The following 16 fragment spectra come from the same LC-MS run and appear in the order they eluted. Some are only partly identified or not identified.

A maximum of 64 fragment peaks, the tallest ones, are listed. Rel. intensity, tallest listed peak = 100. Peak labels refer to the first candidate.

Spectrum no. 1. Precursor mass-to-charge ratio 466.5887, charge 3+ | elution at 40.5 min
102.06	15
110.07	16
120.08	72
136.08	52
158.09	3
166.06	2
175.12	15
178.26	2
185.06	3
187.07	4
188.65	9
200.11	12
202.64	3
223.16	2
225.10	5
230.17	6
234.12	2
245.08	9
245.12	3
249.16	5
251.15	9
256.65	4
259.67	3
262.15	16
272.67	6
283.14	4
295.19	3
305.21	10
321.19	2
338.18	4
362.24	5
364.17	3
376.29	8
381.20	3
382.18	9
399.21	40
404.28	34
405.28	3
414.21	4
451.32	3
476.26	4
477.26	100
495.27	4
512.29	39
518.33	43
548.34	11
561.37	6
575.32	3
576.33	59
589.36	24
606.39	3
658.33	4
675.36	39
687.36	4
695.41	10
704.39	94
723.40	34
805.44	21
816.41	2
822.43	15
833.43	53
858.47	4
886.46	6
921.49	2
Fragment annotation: [(175.12, "y1"), (262.15, "y2"), (399.21, "y3"), (200.11, "y3²⁺"), (512.29, "y4"), (256.65, "y4²⁺"), (675.36, "y5"), (338.18, "y5²⁺"), (822.43, "y6"), (921.49, "y7"), (362.24, "b1"), (477.26, "b2"), (576.33, "b3"), (723.40, "b4"), (886.46, "b5"), (158.09, "y1-NH3"), (245.12, "y2-NH3"), (381.20, "y3-H2O"), (382.18, "y3-NH3"), (495.27, "y4-NH3"), (658.33, "y5-NH3"), (548.34, "a3"), (695.41, "a4"), (858.47, "a5"), (223.16, "LH-CO internal"), (225.10, "HS internal"), (251.15, "LH internal"), (414.21, "YLH internal"), (110.07, "H immonium"), (120.08, "F immonium"), (136.08, "Y immonium"), (305.21, "whole tag")]
Putative peptide: [TMTpro]-GDVFYLHSR
Certainty: 0.99
Runners-up: nothing close
Precursor error: +1.3 ppm | Share of listed intensity explained: 61% | Cleavages seen: 8 of 8 | Precursor neutral mass: 1396.744 Da | Order not fixed by the main ion series: none

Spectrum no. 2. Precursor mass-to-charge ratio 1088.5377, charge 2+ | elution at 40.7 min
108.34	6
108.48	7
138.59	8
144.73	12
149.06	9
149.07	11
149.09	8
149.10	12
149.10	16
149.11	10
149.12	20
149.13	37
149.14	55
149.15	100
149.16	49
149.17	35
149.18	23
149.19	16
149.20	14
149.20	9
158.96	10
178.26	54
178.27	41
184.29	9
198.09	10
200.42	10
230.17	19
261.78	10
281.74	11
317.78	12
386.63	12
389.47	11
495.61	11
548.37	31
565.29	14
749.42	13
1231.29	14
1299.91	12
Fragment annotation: [(548.37, "y2"), (565.29, "b2"), (749.42, "b4")]
Putative peptide: [TMTpro]-EMLASDDEEESSPK[TMTpro] selected as M+1
Certainty: 0.60
Runners-up: nothing close
Precursor neutral mass: 2175.061 Da (M+1 peak)

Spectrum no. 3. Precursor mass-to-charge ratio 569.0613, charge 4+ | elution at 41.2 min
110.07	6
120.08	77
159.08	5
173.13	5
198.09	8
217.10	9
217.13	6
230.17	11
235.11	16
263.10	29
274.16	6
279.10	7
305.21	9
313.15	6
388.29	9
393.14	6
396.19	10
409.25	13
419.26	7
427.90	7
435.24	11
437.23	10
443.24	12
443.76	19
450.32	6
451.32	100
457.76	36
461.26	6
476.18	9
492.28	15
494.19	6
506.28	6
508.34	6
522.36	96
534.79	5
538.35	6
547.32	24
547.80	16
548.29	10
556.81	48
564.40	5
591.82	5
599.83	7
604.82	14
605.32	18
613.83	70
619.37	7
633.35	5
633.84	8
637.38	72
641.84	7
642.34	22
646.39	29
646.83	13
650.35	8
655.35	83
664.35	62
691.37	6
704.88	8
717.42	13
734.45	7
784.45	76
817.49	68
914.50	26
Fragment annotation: [(451.32, "y1"), (522.36, "y2"), (637.38, "y3"), (784.45, "y4"), (419.26, "b1"), (547.32, "b2"), (646.39, "b3"), (717.42, "b4"), (619.37, "y3-H2O"), (313.15, "NPT internal"), (120.08, "F immonium"), (305.21, "whole tag")]
Putative peptide: [TMTpro]-NQVAMNPTNTIFDAK[TMTpro] selected as M+1
Certainty: 0.45
Runners-up: [TMTpro]-NQVAMN[Deamidated]PTNTIFDAK[TMTpro] (0.35); [TMTpro]-NQVAMNPTN[Deamidated]TIFDAK[TMTpro] (0.20)
Precursor neutral mass: 2272.216 Da (M+1 peak)

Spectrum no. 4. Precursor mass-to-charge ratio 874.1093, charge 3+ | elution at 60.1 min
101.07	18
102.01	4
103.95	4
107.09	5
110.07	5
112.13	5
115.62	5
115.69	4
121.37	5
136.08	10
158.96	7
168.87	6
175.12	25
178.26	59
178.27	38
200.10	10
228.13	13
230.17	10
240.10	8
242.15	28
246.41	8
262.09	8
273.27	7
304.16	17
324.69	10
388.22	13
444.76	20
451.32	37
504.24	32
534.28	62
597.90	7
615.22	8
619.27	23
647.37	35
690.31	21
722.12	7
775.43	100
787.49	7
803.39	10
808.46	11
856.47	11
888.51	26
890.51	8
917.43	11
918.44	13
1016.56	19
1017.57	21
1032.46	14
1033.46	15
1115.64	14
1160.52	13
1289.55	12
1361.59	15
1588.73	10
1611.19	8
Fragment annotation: [(175.12, "y1"), (304.16, "y2"), (504.24, "y4"), (619.27, "y5"), (534.28, "b2"), (647.37, "b3"), (775.43, "b4"), (888.51, "b5"), (1016.56, "b6"), (1115.64, "b7"), (101.07, "Q immonium"), (1017.57, "b6+i")]
Putative peptide: [TMTpro]-NDLQLQVQAESEN[Deamidated]LLDAEER selected as M+1
Certainty: 0.65
Runners-up: [TMTpro]-NDLQLQVQ[Deamidated]AESENLLDAEER selected as M+1 (0.20)
Protein's organism: Mus musculus | Precursor neutral mass: 2619.306 Da (M+1 peak)

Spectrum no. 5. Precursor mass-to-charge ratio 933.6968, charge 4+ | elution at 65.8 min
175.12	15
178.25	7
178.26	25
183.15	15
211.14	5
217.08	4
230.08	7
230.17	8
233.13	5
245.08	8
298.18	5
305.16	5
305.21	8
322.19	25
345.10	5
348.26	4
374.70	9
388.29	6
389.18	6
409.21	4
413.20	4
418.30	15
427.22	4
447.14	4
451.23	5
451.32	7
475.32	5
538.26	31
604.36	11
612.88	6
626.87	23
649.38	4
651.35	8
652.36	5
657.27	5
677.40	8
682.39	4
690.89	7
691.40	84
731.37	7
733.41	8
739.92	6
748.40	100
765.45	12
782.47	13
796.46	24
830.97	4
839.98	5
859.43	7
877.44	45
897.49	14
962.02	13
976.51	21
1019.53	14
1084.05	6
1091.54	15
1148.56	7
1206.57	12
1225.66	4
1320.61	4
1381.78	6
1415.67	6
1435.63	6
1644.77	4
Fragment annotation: [(175.12, "y1"), (322.19, "y2"), (451.23, "y3"), (538.26, "y4"), (651.35, "y5"), (748.40, "y6"), (374.70, "y6²⁺"), (877.44, "y7"), (976.51, "y8"), (1091.54, "y9"), (1206.57, "y10"), (1320.61, "y11"), (1435.63, "y12"), (418.30, "b1"), (475.32, "b2"), (604.36, "b3"), (733.41, "b4"), (626.87, "b6²⁺"), (1381.78, "b7"), (691.40, "b7²⁺"), (739.92, "b8²⁺"), (796.46, "b9²⁺"), (839.98, "b10²⁺"), (897.49, "b11²⁺"), (962.02, "b12²⁺"), (1019.53, "b13²⁺"), (1084.05, "b14²⁺"), (1148.56, "b15²⁺"), (305.16, "y2-NH3"), (731.37, "y6-NH3"), (859.43, "y7-H2O"), (682.39, "b7-H2O²⁺"), (830.97, "b10-H2O²⁺"), (183.15, "PL-CO internal"), (211.14, "PL internal"), (217.08, "ES internal"), (230.08, "DN internal"), (245.08, "DE internal"), (298.18, "PLS internal"), (345.10, "DND internal"), (413.20, "PLSD internal"), (427.22, "EPLS internal"), (447.14, "SDED internal"), (649.38, "ESK[TMTpro] internal"), (657.27, "PLSDED internal"), (305.21, "whole tag")]
Putative peptide: [TMTpro]-LGEESK[TMTpro]EPLSDEDEEDNDDVEPISEFR selected as M+1
Certainty: 0.99
Runners-up: nothing close
Share of listed intensity explained: 82% | Cleavages seen: 25 of 26 | Protein's organism: Mus musculus | Precursor neutral mass: 3730.758 Da (M+1 peak) | Order not fixed by the main ion series: S5-K6

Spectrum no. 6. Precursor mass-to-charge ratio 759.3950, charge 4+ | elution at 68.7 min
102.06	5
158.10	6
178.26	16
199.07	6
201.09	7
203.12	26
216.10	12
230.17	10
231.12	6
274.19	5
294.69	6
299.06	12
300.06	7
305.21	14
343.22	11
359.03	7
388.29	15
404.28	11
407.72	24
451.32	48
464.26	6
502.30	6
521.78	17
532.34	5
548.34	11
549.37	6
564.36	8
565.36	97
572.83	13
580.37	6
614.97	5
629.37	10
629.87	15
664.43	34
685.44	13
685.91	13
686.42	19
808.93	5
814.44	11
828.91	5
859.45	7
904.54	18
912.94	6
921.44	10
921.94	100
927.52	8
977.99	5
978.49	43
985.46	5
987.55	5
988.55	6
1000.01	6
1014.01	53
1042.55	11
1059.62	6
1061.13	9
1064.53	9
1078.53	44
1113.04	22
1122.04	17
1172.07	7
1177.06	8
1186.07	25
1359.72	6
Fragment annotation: [(451.32, "y1"), (565.36, "y2"), (664.43, "y3"), (404.28, "b1"), (532.34, "b2"), (814.44, "b4"), (407.72, "b4²⁺"), (927.52, "b5"), (464.26, "b5²⁺"), (1042.55, "b6"), (521.78, "b6²⁺"), (828.91, "b11²⁺"), (921.94, "b13²⁺"), (614.97, "b13³⁺"), (978.49, "b14²⁺"), (1014.01, "b15²⁺"), (1078.53, "b16²⁺"), (1122.04, "b17²⁺"), (1186.07, "b18²⁺"), (548.34, "y2-NH3"), (912.94, "b13-H2O²⁺"), (1113.04, "b17-H2O²⁺"), (1177.06, "b18-H2O²⁺"), (201.09, "EA internal"), (216.10, "SQ internal"), (102.06, "E immonium"), (305.21, "whole tag")]
Putative peptide: [TMTpro]-VQH[Oxidation]ELDEAEERADIAESQVNK[TMTpro]
Certainty: 0.75
Runners-up: nothing close
Precursor neutral mass: 3033.551 Da

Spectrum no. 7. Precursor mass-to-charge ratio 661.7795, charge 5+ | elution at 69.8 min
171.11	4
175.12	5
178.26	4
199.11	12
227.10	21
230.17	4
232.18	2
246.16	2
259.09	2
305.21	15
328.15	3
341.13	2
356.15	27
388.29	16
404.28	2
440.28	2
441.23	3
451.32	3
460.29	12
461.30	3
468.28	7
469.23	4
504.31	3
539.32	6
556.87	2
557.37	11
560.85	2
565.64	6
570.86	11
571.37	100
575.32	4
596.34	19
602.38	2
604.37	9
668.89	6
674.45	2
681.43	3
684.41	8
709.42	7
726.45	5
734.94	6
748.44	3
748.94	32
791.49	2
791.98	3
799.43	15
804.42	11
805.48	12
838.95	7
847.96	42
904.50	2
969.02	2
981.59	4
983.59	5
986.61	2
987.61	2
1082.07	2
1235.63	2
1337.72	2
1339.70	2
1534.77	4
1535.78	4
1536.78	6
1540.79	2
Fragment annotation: [(175.12, "y1"), (246.16, "y2"), (460.29, "y4"), (575.32, "y5"), (504.31, "y6²⁺"), (560.85, "y7²⁺"), (604.37, "y8²⁺"), (668.89, "y9²⁺"), (799.43, "y11²⁺"), (847.96, "y12²⁺"), (565.64, "y12³⁺"), (904.50, "y13²⁺"), (969.02, "y14²⁺"), (1082.07, "y16²⁺"), (468.28, "b1"), (539.32, "b2"), (596.34, "b3"), (709.42, "b4"), (571.37, "b5²⁺"), (684.41, "b7²⁺"), (748.94, "b8²⁺"), (805.48, "b9²⁺"), (838.95, "y12-H2O²⁺"), (440.28, "a1"), (681.43, "a4"), (171.11, "GL internal"), (199.11, "PT internal"), (227.10, "PE internal"), (259.09, "EE internal"), (356.15, "PEE internal"), (441.23, "ELPT internal"), (469.23, "PEEL internal"), (674.45, "AGLK[TMTpro] internal"), (305.21, "whole tag")]
Putative peptide: [TMTpro]-YAGLK[TMTpro]PEELPTC[Carbamidomethyl]ESLK[TMTpro]DTIAR selected as M+1
Certainty: 0.99
Runners-up: nothing close
Share of listed intensity explained: 76% | Cleavages seen: 17 of 20 | Protein's organism: Mus musculus | Precursor neutral mass: 3303.861 Da (M+1 peak) | Order not fixed by the main ion series: P6-E7, T11-C12, T18-I19

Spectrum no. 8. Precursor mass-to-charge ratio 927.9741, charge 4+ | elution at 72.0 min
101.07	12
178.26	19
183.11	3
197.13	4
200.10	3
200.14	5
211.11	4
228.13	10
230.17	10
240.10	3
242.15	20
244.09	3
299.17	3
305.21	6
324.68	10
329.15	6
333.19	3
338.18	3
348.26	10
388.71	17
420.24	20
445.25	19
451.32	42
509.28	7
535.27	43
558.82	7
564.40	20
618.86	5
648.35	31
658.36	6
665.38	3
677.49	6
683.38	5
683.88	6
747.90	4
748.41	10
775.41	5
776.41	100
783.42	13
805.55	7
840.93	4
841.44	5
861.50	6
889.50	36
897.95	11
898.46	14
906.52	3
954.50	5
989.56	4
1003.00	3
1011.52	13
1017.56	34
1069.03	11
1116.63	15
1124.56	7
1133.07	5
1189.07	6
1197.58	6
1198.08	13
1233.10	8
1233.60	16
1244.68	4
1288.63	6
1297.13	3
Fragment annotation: [(451.32, "y1"), (564.40, "y2"), (677.49, "y3"), (805.55, "y4"), (618.86, "y7²⁺"), (683.38, "y8²⁺"), (747.90, "y9²⁺"), (783.42, "y10²⁺"), (840.93, "y11²⁺"), (897.95, "y12²⁺"), (954.50, "y13²⁺"), (1011.52, "y14²⁺"), (1069.03, "y15²⁺"), (1133.07, "y16²⁺"), (1197.58, "y17²⁺"), (1233.10, "y18²⁺"), (1297.13, "y19²⁺"), (420.24, "b1"), (535.27, "b2"), (648.35, "b3"), (776.41, "b4"), (889.50, "b5"), (1017.56, "b6"), (1116.63, "b7"), (1244.68, "b8"), (1003.00, "y14-NH3²⁺"), (1124.56, "y16-NH3²⁺"), (1189.07, "y17-NH3²⁺"), (748.41, "a4"), (861.50, "a5"), (989.56, "a6"), (200.10, "QA internal"), (200.14, "QV-CO internal"), (228.13, "QV internal"), (242.15, "LQ internal"), (244.09, "QD internal"), (299.17, "VQA internal"), (329.15, "QAE internal"), (101.07, "Q immonium"), (305.21, "whole tag"), (683.88, "y8²⁺+i"), (841.44, "y11²⁺+i"), (898.46, "y12²⁺+i"), (1198.08, "y17²⁺+i"), (1233.60, "y18²⁺+i")]
Putative peptide: [TMTpro]-N[Deamidated]DLQLQVQAEQDNLNDAEERC[Carbamidomethyl]DQLIK[TMTpro]
Certainty: 0.99
Runners-up: nothing close
Precursor error: +3.1 ppm | Share of listed intensity explained: 81% | Cleavages seen: 23 of 25 | Protein's organism: Mus musculus | Precursor neutral mass: 3707.867 Da | Order not fixed by the main ion series: R20-D22

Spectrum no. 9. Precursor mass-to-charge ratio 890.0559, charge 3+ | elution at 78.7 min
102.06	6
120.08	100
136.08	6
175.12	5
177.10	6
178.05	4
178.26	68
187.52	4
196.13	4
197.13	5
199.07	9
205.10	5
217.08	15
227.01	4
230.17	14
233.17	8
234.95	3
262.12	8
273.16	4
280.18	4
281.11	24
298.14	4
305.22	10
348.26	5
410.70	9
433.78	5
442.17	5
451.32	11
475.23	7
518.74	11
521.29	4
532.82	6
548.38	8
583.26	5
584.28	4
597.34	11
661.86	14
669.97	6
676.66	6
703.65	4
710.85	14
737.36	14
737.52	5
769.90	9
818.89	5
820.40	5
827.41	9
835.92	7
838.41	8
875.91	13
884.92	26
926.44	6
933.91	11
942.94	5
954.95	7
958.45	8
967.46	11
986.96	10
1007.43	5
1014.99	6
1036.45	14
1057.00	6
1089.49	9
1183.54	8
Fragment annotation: [(281.11, "y2"), (737.52, "b1"), (433.78, "b2²⁺"), (710.85, "b6²⁺"), (818.89, "b8²⁺"), (933.91, "b10²⁺"), (1007.43, "b11²⁺"), (532.82, "b4-H3PO4²⁺"), (597.34, "b5-H3PO4²⁺"), (661.86, "b6-H3PO4²⁺"), (769.90, "b8-H3PO4²⁺"), (827.41, "b9-H3PO4²⁺"), (884.92, "b10-H3PO4²⁺"), (986.96, "b12-H3PO4²⁺"), (262.12, "GFG internal"), (102.06, "E immonium"), (120.08, "F immonium"), (305.22, "whole tag")]
Putative peptide: [TMTpro]-K[TMTpro]EES[Phospho]EESEDDM[Oxidation]GFGLFD
Certainty: 0.95
Runners-up: nothing close
Precursor error: +1.0 ppm | Share of listed intensity explained: 42% | Cleavages seen: 7 of 16 | Protein's organism: Mus musculus | Precursor neutral mass: 2667.146 Da | Order not fixed by the main ion series: E3-E6, S7-E8, G12-L15, F16-D17

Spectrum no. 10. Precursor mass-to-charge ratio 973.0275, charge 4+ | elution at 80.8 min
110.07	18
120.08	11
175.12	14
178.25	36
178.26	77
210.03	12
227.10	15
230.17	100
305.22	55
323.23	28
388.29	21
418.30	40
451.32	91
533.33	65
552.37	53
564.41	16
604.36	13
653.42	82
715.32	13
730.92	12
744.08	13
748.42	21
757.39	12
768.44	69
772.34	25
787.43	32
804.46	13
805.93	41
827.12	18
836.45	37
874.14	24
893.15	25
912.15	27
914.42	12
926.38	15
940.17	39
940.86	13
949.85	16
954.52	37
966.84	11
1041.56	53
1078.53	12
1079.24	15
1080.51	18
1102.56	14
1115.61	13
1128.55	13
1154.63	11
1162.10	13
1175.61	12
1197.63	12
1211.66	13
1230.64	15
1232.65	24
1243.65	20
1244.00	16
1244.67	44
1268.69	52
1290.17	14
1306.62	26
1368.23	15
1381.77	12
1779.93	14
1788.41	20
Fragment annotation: [(451.32, "y1"), (552.37, "y2"), (653.42, "y3"), (768.44, "y4"), (954.52, "y5"), (1041.56, "y6"), (1154.63, "y7"), (1211.66, "y8"), (1268.69, "y9"), (1381.77, "y10"), (418.30, "b1"), (533.33, "b2"), (604.36, "b3"), (748.42, "b8²⁺"), (805.93, "b9²⁺"), (787.43, "b13³⁺"), (836.45, "b14³⁺"), (874.14, "b15³⁺"), (893.15, "b16³⁺"), (912.15, "b17³⁺"), (949.85, "b18³⁺"), (1079.24, "b21³⁺"), (120.08, "F immonium"), (305.22, "whole tag")]
Putative peptide: [TMTpro]-IDASK[TMTpro]NEEDEGK[TMTpro]MFIGGLSWDTTK[TMTpro] selected as M+1
Certainty: 0.95
Runners-up: nothing close
Share of listed intensity explained: 51% | Cleavages seen: 16 of 23 | Protein's organism: Mus musculus | Precursor neutral mass: 3888.081 Da (M+1 peak) | Order not fixed by the main ion series: S4-E8, E10-M13

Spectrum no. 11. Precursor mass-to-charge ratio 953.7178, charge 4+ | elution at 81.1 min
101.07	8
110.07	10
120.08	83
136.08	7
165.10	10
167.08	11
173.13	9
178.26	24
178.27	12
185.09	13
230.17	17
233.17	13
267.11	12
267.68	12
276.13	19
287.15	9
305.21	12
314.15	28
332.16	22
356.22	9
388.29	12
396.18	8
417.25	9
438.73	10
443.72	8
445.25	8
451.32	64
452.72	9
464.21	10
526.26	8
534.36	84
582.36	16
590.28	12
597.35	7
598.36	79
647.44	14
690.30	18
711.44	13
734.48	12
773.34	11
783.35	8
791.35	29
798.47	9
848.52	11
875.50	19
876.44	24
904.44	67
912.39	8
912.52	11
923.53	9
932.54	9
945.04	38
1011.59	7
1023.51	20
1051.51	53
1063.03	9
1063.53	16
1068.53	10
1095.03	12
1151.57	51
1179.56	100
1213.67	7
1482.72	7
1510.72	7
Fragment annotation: [(451.32, "y1"), (598.36, "y2"), (711.44, "y3"), (356.22, "y3²⁺"), (798.47, "y4"), (912.52, "y5"), (1095.03, "y17²⁺"), (1151.57, "y18²⁺"), (464.21, "b3"), (690.30, "b5"), (791.35, "b6"), (396.18, "b6²⁺"), (904.44, "b7"), (452.72, "b7²⁺"), (1051.51, "b8"), (526.26, "b8²⁺"), (1179.56, "b9"), (590.28, "b9²⁺"), (1510.72, "b12"), (534.36, "y2-CH4SO"), (647.44, "y3-CH4SO"), (734.48, "y4-CH4SO"), (848.52, "y5-CH4SO"), (1011.59, "y6-CH4SO"), (1213.67, "y8-CH4SO"), (1063.03, "y17-CH4SO²⁺"), (287.15, "b2-NH3"), (773.34, "b6-H2O"), (443.72, "b7-H2O²⁺"), (876.44, "a7"), (1023.51, "a8"), (1482.72, "a12"), (167.08, "PS-H2O internal"), (185.09, "PS internal"), (267.11, "HE internal"), (276.13, "FQ internal"), (314.15, "PSF-H2O internal"), (332.16, "PSF internal"), (445.25, "PSFI internal"), (101.07, "Q immonium"), (110.07, "H immonium"), (120.08, "F immonium"), (136.08, "Y immonium"), (305.21, "whole tag"), (1063.53, "y17-CH4SO²⁺+i")]
Putative peptide: FRC[Carbamidomethyl]PETLFQPSFIGMESAGIHETTYNSIM[Oxidation]K[TMTpro]
Certainty: 0.90
Runners-up: nothing close
Precursor error: +1.1 ppm | Share of listed intensity explained: 81% | Cleavages seen: 13 of 29 | Precursor neutral mass: 3810.842 Da | Order not fixed by the main ion series: F1-C3, P4-E5, P10-F12, G14-Y25

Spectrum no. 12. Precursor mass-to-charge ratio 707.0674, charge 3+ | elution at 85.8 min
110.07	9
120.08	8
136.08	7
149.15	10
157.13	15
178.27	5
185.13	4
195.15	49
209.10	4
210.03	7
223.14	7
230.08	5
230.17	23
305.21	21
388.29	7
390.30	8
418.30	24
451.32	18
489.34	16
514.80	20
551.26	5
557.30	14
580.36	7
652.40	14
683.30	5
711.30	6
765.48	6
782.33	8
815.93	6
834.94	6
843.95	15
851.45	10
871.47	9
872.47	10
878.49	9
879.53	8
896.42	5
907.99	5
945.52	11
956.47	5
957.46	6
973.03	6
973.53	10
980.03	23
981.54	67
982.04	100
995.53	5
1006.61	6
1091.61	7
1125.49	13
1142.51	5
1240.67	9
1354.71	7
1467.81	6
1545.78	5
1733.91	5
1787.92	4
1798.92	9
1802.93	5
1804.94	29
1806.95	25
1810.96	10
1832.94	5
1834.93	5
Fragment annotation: [(451.32, "y1"), (580.36, "y2"), (1006.61, "y6"), (1240.67, "y8"), (1354.71, "y9"), (1467.81, "y10"), (815.93, "y11²⁺"), (851.45, "y12²⁺"), (418.30, "b1"), (489.34, "b2"), (652.40, "b3"), (765.48, "b4"), (879.53, "b5"), (390.30, "a1"), (136.08, "Y immonium"), (305.21, "whole tag")]
Putative peptide: [TMTpro]-LAYINPDLALEEK[TMTpro] with a sodium ion in place of a proton (+21.982 Da); the site is not settled
Certainty: 0.90
Runners-up: nothing close
Protein's organism: Mus musculus | Precursor neutral mass: 2118.180 Da

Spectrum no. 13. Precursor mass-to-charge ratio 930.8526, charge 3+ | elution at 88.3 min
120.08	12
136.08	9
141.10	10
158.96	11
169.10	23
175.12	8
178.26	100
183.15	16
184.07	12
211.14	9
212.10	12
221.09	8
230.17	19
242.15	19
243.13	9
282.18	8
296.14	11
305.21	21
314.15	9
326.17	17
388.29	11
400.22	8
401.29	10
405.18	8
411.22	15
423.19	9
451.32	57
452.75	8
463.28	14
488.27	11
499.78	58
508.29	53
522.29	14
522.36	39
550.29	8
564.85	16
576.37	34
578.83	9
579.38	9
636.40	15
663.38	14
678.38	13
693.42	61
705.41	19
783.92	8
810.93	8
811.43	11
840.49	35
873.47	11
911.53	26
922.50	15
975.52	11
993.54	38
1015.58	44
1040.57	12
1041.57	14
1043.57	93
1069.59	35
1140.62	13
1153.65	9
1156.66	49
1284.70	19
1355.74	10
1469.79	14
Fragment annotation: [(451.32, "y1"), (522.36, "y2"), (636.40, "y3"), (693.42, "y4"), (840.49, "y5"), (911.53, "y6"), (1040.57, "y7"), (1153.65, "y8"), (463.28, "b2"), (576.37, "b3"), (705.41, "b4"), (1043.57, "b7"), (1156.66, "b8"), (1284.70, "b9"), (1355.74, "b10"), (1469.79, "b11"), (1015.58, "a7"), (282.18, "PAL internal"), (314.15, "QAN internal"), (405.18, "EAFG internal"), (411.22, "PALE internal"), (120.08, "F immonium"), (305.21, "whole tag"), (1041.57, "y7+i")]
Putative peptide: [TMTpro]-GTLED[Dehydrated]QIIQANPALEAFGNAK[TMTpro]
Certainty: 0.85
Runners-up: nothing close
Precursor error: +5.4 ppm | Share of listed intensity explained: 48% | Cleavages seen: 16 of 20 | Precursor neutral mass: 2789.536 Da | Order not fixed by the main ion series: G1-T2, D5-I7, P12-A13

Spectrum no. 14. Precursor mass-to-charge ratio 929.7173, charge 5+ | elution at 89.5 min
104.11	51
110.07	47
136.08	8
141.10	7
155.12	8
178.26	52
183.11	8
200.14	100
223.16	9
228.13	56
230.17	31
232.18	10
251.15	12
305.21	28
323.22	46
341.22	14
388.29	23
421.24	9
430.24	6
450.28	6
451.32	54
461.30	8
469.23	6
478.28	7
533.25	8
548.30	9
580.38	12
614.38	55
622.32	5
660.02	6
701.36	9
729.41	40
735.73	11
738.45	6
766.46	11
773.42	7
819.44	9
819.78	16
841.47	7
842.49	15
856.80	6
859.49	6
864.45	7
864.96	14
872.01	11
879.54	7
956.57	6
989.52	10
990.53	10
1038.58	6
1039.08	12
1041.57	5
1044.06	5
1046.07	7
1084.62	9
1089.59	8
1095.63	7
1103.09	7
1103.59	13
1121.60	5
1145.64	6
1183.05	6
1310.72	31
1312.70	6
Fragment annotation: [(451.32, "y1"), (614.38, "y2"), (729.41, "y3"), (842.49, "y4"), (1084.62, "y6"), (1310.72, "y8"), (872.01, "y9²⁺"), (1041.57, "b7"), (1103.09, "b15²⁺"), (735.73, "b15³⁺"), (773.42, "b16³⁺"), (856.80, "b18³⁺"), (469.23, "PEEL internal"), (766.46, "WFK[TMTpro] internal"), (879.54, "LWFK[TMTpro] internal"), (110.07, "H immonium"), (136.08, "Y immonium"), (305.21, "whole tag"), (1103.59, "b15²⁺+i")]
Putative peptide: [TMTpro]-NIIHGSDSVESAEK[TMTpro]EIHLWFK[TMTpro]PEELIDYK[TMTpro] selected as M+1
Certainty: 0.85
Runners-up: nothing close
Share of listed intensity explained: 36% | Cleavages seen: 11 of 28 | Precursor neutral mass: 4643.550 Da (M+1 peak) | Order not fixed by the main ion series: N1-D7, S8-E15, H17-L18, W19-F20, P22-E23, E24-L25

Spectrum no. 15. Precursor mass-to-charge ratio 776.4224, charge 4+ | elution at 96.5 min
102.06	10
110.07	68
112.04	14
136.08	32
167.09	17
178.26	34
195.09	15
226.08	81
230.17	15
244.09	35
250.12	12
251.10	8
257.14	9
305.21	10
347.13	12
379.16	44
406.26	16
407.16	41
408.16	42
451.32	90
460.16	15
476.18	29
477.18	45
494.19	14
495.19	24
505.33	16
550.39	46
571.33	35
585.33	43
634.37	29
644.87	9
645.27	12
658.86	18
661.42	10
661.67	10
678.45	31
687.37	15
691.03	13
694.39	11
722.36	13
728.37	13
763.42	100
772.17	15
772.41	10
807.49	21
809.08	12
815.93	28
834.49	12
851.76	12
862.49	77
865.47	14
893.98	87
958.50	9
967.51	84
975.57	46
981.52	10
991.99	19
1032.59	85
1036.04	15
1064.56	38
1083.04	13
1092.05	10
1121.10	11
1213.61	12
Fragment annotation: [(451.32, "y1"), (550.39, "y2"), (678.45, "y3"), (807.49, "y4"), (815.93, "y12²⁺"), (865.47, "y13²⁺"), (893.98, "y14²⁺"), (967.51, "y15²⁺"), (1036.04, "y16²⁺"), (691.03, "y16³⁺"), (1064.56, "y17²⁺"), (1121.10, "y18²⁺"), (406.26, "b1"), (505.33, "b2"), (634.37, "b3"), (763.42, "b4"), (862.49, "b5"), (975.57, "b6"), (1032.59, "b7"), (585.33, "b8²⁺"), (658.86, "b9²⁺"), (687.37, "b10²⁺"), (991.99, "b16²⁺"), (1092.05, "b18²⁺"), (661.42, "y3-NH3"), (1083.04, "b18-H2O²⁺"), (834.49, "a5"), (772.17, "precursor-NH3⁴⁺"), (167.09, "GH-CO internal"), (195.09, "GH internal"), (102.06, "E immonium"), (110.07, "H immonium"), (305.21, "whole tag")]
Putative peptide: [TMTpro]-TVEEVLGHFGVNESTGLSLEQVK[TMTpro], carrying a sodium ion in place of a proton (+21.982 Da) at an undetermined site
Certainty: 0.90
Runners-up: nothing close
Protein's organism: Mus musculus | Precursor neutral mass: 3101.660 Da

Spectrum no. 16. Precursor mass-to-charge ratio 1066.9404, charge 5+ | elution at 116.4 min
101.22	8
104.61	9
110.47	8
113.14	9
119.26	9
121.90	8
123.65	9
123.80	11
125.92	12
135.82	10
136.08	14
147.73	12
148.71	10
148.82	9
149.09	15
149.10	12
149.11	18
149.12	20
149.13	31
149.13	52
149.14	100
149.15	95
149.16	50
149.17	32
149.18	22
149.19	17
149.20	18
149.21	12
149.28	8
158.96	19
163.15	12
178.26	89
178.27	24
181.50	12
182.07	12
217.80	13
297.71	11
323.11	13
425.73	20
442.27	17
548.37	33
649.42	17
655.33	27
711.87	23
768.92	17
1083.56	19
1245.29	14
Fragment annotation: [(548.37, "y2"), (649.42, "y3"), (442.27, "b1"), (1083.56, "b6"), (655.33, "b8²⁺"), (711.87, "b9²⁺"), (136.08, "Y immonium")]
Putative peptide: [TMTpro]-HPYFYAPELLYYAEQYNEILTQC[Carbamidomethyl]C[Carbamidomethyl]AEADK[TMTpro]ESC[Carbamidomethyl]LTPK[TMTpro] selected as M+3
Certainty: 0.55
Runners-up: nothing close
Precursor neutral mass: 5329.666 Da (M+3 peak)

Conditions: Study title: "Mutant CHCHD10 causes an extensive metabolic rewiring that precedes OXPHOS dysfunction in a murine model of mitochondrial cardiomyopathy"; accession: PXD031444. organism=Mus musculus. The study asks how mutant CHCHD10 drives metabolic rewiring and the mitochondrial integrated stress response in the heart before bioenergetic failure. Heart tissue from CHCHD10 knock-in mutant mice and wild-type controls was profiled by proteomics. Conditions of this sample: material: heart. Digest: trypsin. Fragmentation was carried out by HCD, with Orbitrap Fusion Lumos as the instrument.